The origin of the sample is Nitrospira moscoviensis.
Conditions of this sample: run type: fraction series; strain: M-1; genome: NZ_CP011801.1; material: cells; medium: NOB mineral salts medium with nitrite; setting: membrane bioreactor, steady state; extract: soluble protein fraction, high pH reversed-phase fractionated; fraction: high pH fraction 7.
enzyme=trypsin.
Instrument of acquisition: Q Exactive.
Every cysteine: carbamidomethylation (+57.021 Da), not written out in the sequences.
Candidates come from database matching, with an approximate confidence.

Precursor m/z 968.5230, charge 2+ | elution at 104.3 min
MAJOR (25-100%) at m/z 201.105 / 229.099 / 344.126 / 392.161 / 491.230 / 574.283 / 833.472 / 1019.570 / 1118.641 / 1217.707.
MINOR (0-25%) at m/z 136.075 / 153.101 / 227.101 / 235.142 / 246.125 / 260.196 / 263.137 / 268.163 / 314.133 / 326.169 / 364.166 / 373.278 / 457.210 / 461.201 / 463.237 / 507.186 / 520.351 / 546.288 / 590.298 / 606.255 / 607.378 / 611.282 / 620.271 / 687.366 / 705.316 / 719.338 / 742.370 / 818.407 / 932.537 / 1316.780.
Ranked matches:
1. IDPMYVVVSVPESFLLK [0.99]
Mods: none
Chemical formula: C92H146N18O25S
Theoretical neutral mass: 1935.0427 Da
Intensity explained: 69%
Backbone bonds with an ion: 12 of 16
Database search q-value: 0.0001
Protein match: RND efflux system, membrane fusion protein (NITMOv2_0024, A0A0K2G6A9)
Organism: Nitrospira moscoviensis
Measured neutral mass: 1935.031 Da
Order not shown by the fragments: I1-P3, P11-E12, L16-K17
Annotated peaks: 136.08 -> imm(Y) | 260.20 -> y2 | 314.13 -> internal PES | 326.17 -> b3 | 344.13 -> internal DPM | 373.28 -> y3 | 392.16 -> internal PMY | 457.21 -> b4 | 461.20 -> internal PESF | 491.23 -> internal PMYV | 507.19 -> internal DPMY | 520.35 -> y4 | 574.28 -> internal PESFL | 590.30 -> internal PMYVV | 607.38 -> y5 | 620.27 -> b5 | 687.37 -> internal PESFLL | 719.34 -> b6 | 818.41 -> b7 | 833.47 -> y7 | 932.54 -> y8 | 1019.57 -> y9 | 1118.64 -> y10 | 1217.71 -> y11 | 1316.78 -> y12